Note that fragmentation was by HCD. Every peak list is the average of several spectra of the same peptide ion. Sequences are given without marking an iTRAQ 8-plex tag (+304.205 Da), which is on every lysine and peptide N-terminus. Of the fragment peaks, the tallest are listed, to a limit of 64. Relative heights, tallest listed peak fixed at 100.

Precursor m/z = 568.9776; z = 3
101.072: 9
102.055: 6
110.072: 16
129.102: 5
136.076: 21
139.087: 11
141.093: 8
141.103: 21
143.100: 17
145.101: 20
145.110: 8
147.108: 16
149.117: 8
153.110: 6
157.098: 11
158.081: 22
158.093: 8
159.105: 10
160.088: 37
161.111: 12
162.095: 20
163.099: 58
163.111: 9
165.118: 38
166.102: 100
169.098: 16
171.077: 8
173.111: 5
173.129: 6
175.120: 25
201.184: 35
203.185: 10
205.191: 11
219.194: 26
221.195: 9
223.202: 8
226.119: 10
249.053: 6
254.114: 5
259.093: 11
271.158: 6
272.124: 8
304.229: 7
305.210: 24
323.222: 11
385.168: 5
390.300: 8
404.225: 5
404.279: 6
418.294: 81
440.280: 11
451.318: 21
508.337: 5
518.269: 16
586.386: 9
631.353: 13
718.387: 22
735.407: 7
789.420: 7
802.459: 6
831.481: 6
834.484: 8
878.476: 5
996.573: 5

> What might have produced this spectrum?
1. LPATDNASLNTQR: 0.99

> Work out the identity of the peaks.
y1 +R: 175.120
y3 +TQ: 404.225
y4 +N: 518.269
y5 +L: 631.353
y6 +S: 718.387
y7 +A: 789.420
b1 +L: 418.294
b3 +PA: 586.386
b5 +TD: 802.459
y1-17: 158.093
a1: 390.300
internal-PATD: 385.168
Q immonium: 101.072
tag ion: 305.210